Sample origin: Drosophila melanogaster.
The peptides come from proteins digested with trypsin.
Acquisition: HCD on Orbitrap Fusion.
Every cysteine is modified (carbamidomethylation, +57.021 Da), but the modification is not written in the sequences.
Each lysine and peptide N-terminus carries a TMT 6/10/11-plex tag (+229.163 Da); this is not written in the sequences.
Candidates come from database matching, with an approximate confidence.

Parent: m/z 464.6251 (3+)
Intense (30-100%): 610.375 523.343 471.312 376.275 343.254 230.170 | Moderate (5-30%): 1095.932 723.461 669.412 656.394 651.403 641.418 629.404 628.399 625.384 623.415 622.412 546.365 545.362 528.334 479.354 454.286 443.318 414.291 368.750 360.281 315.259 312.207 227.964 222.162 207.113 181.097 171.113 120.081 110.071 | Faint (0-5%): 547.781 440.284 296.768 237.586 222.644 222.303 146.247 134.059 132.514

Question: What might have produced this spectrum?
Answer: LQPTLSFK
Certainty: high

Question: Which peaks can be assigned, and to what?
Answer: 471.312 -> b2; 376.275 -> y1; 343.254 -> b1; 610.375 -> y3; 523.343 -> y2; 230.170 -> tag ion; 120.081 -> immonium F; 669.412 -> b4; 723.461 -> y4; 651.403 -> b4-H2O; 315.259 -> a1; 454.286 -> b2-NH3; 443.318 -> a2; 641.418 -> a4

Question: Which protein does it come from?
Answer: FI20132p1 (CG15740-RB, I0C0M4), residues 833 to 840 (not unique: other genes encoding it, 1).

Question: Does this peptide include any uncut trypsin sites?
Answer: It has none.